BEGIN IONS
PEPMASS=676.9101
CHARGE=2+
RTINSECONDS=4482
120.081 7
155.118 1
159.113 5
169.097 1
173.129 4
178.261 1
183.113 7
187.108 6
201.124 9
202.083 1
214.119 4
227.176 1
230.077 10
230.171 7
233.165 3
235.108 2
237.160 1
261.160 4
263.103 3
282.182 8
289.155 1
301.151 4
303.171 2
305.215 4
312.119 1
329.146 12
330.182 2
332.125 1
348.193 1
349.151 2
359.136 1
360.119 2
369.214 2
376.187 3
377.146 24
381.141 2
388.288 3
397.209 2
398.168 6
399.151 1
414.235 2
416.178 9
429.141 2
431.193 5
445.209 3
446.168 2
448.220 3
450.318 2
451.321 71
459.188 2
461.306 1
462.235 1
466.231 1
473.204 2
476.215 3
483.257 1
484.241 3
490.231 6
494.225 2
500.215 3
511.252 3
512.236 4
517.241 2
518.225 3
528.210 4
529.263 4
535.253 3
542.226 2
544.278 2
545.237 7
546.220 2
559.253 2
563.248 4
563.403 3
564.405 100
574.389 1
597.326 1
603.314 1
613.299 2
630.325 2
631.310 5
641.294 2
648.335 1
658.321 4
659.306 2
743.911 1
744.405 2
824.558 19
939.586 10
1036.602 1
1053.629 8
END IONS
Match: ISVNDFIIK(tmtpro)
Assignment confidence: high, 99%
Formula: C57[13C]7H106N12[15N]2O17
Error: +1.5 ppm
Share of listed intensity explained: 75%
Cleavages seen: 6 of 8
Neutral mass: 1351.806 Da
Residues the ladder does not order: I1-S2, F6-I7
Peak annotations: {"y1": 451.32, "y2": 564.41, "y4": 824.56, "y5": 939.59, "y6": 1053.63, "b2": 201.12, "b4": 414.24, "b5": 529.26, "y6-17": 1036.60, "b2-18": 183.11, "b3-18": 282.18, "b4-17": 397.21, "b5-18": 511.25, "b5-17": 512.24, "b6-18": 658.32, "b6-17": 659.31, "a2": 173.13, "int. SV-28": 159.11, "int. SV-18": 169.10, "int. SV": 187.11, "int. ND-28": 202.08, "int. VN": 214.12, "int. II": 227.18, "int. ND": 230.08, "int. FI-28": 233.17, "int. DF-28": 235.11, "int. FI": 261.16, "int. DF": 263.10, "int. SVN": 301.15, "int. VND": 329.15, "int. DFI": 376.19, "int. NDF": 377.15, "int. SVND": 416.18, "int. VNDF": 476.22, "int. NDFI": 490.23, "imm(F)": 120.08, "tag ion": 305.22}

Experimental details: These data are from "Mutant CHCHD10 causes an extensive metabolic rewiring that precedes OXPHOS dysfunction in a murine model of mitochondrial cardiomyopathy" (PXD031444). organism=Mus musculus. The study asks how mutant CHCHD10 drives metabolic rewiring and the mitochondrial integrated stress response in the heart before bioenergetic failure. Heart tissue from CHCHD10 knock-in mutant mice and wild-type controls was profiled by proteomics. The proteins were cleaved with trypsin. Acquired on Orbitrap Fusion Lumos with HCD.